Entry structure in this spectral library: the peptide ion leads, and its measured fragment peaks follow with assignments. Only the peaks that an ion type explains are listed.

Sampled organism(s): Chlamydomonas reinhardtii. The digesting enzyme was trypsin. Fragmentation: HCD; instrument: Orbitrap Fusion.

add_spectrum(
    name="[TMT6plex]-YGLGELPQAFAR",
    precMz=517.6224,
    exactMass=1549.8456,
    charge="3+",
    data=[(120.081,429,"imm(F)"),(230.171,272,"tag ion"),(345.190,283,"y6^2+"),(450.257,96,"b2"),(464.264,244,"y4"),(563.340,173,"b3"),(592.318,280,"y5"),(620.362,235,"b4"),(689.375,917,"y6"),(721.410,254,"a5"),(749.404,999,"b5"),(834.495,111,"a6"),(862.486,211,"b6")]
)
Probability: 0.99